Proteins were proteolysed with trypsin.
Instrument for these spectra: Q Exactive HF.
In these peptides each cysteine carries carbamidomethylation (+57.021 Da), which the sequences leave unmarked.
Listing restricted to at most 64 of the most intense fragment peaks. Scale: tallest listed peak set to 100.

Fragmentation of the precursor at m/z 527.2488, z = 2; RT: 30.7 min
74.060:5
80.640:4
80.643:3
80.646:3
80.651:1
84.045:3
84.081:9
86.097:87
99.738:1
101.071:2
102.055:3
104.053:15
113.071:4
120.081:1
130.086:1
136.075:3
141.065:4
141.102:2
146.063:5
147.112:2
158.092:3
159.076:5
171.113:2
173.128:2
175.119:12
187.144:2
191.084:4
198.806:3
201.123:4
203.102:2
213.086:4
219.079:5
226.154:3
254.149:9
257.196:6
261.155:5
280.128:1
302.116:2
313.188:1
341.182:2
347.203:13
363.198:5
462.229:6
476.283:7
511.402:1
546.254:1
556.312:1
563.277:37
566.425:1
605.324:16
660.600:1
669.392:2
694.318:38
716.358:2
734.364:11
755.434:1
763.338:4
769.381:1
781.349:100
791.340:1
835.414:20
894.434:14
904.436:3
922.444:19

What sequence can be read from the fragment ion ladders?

In neutral form, the 2+ precursor at m/z 527.2488 has a mass of 1052.483 Da.

y ladder (C-terminus first), start = water + proton (19.018):
y1 175.119: +156.101 = R
y3 363.198: +188.079 = a gap that could be G + M, or S + T
y4 476.283: +113.085 = L/I
y5 605.324: +129.041 = E
y6 734.364: +129.040 = E
y7 835.414: +101.050 = T
y8 922.444: +87.030 = S
Spacing between the final y ion and MH+: 131.05 = M

That gives MSTEEL(188.079 Da)R; these steps do not settle the rest. Each L may be isoleucine.

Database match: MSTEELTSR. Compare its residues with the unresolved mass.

The gap of 188.079 is TS, calculated 188.080.
Peptide mass: 1052.481 Da (calculated).

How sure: 99%
Ions assigned:
74.060	imm T
84.045	imm E-H2O
86.097	imm L/I
102.055	imm E
104.053	imm M
158.092	y1-NH3
175.119	y1
191.084	a2
219.079	b2
302.116	b3-H2O
363.198	y3
476.283	y4
605.324	y5
716.358	y6-H2O
734.364	y6
835.414	y7
904.436	y8-H2O
922.444	y8
Looks chimeric with: GTISMTDATR, charge 2, m/z 526.75; its peaks: b2 159.076, y3 347.203, y4 462.229, y5 563.277, y6 694.318, y7 781.349, y8 894.434